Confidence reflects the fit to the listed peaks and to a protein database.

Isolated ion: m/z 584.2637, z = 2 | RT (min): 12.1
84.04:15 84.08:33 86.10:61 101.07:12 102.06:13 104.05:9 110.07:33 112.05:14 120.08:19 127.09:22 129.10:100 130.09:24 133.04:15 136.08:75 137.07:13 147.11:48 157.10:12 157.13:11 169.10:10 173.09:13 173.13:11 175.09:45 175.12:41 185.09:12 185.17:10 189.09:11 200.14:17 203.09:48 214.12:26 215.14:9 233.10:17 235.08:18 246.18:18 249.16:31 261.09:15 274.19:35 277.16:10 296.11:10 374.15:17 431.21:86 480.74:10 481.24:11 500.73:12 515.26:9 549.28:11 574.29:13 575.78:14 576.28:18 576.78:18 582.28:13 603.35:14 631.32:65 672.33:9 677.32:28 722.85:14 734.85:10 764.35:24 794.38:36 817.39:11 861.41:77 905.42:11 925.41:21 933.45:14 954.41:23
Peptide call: VNC(cam)YGANDVR
Confidence: firm
PTMs: carbamidomethylation on C3
Molecular formula: C47H74N16O17S
Theoretical neutral mass: 1166.5139 Da
Error: -0.9 ppm
Matched intensity: 23%
Bond coverage: 6 of 9
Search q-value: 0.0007
Order not fixed by the main ion series: V1-N2, A6-D8
Interpreted peaks: 133.04 imm. C(cam), 136.08 imm. Y, 175.12 y1+, 214.12 b2+, 274.19 y2+, 374.15 b3+, 574.29 y5+, 631.32 y6+, 794.38 y7+, 954.41 y8+

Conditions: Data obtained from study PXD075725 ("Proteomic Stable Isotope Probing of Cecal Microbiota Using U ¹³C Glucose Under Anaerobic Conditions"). Experimental condition: organism: mouse cecal microbiota; treatment: 100% U-13C glucose labelling; medium: deoxygenated M9 medium with 0.3 g/L sodium thioglycolate; setting: anaerobic incubation. The proteins had been digested by trypsin. Spectra from Orbitrap Fusion Lumos, fragmentation method HCD.